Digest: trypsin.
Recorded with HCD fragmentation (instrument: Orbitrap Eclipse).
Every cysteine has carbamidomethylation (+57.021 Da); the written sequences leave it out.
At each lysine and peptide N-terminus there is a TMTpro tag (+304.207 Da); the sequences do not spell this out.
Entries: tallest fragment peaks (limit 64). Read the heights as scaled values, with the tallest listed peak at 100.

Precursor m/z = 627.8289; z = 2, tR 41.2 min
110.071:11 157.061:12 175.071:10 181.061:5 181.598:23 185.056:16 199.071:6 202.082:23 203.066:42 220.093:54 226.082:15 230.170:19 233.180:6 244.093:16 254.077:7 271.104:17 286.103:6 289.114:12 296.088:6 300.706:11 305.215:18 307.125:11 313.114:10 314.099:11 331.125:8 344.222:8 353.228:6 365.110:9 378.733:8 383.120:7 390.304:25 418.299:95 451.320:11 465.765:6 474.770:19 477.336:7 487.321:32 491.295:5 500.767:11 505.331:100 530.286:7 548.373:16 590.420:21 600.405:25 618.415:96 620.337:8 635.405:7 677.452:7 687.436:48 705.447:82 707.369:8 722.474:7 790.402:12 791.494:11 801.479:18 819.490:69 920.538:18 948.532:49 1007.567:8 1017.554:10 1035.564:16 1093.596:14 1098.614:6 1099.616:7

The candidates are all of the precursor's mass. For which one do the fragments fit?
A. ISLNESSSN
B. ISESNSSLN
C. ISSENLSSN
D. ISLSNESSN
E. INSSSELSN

D fits best.

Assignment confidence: confident, 99%
Peak labels:
157.06	SS-H2O internal
175.07	SS internal
202.08	y2-H2O
203.07	y2-NH3
220.09	y2
226.08	NE-H2O internal
244.09	NE internal
289.11	y3-H2O
305.22	whole tag
307.13	y3
313.11	SNE-H2O internal
331.13	SNE internal
390.30	a1
418.30	b1
477.34	a2
487.32	b2-H2O
505.33	b2
590.42	a3
600.41	b3-H2O
618.42	b3
677.45	a4
687.44	b4-H2O
705.45	b4
791.49	a5
801.48	b5-H2O
819.49	b5
920.54	a6
948.53	b6
1007.57	a7
1017.55	b7-H2O
1035.56	b7